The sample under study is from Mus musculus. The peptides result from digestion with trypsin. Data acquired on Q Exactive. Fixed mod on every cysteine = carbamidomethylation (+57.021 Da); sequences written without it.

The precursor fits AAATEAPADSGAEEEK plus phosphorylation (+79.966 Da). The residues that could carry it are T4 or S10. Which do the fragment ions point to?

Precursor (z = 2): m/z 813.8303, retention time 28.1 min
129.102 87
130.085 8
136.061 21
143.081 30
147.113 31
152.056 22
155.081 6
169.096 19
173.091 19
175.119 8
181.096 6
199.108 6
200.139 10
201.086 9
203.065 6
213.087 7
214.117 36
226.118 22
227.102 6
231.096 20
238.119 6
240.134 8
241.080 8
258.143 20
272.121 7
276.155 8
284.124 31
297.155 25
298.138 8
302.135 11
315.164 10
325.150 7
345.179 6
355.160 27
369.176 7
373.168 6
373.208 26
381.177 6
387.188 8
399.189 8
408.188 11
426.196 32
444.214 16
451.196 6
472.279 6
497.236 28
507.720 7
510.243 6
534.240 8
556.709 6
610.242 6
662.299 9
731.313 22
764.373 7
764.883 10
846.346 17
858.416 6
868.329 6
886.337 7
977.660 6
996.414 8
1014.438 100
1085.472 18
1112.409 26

A modification at S10 accounts for b4 at 315.164, b5 at 444.214 and y10 at 1112.409, whereas one at T4 does not. Localized to S10: AAATEAPADS(ph)GAEEEK.

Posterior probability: 0.99
Fragment assignments: y1-H2O (129.102) | y1-NH3 (130.085) | b2 (143.081) | y1 (147.113) | AT-H2O internal (155.081) | AP internal (169.096) | AT internal (173.091) | EA internal (201.086) | TE-H2O internal (213.087) | b3 (214.117) | TE internal (231.096) | APA internal (240.134) | y2-H2O (258.143) | y2 (276.155) | PAD internal (284.124) | b4-H2O (297.155) | EAP internal (298.138) | ATE internal (302.135) | b4 (315.164) | APAD internal (355.160) | EAPA internal (369.176) | AATE internal (373.168) | y3-H2O (387.188) | TEAP internal (399.189) | b5-H2O (426.196) | b5 (444.214) | b6-H2O (497.236) | y10-H3PO4++ (507.720) | y4 (534.240) | y10++ (556.709) | y6 (662.299) | y7-H3PO4 (731.313) | y8-H3PO4 (846.346) | y10-H3PO4 (1014.438) | y11-H3PO4 (1085.472) | y10 (1112.409)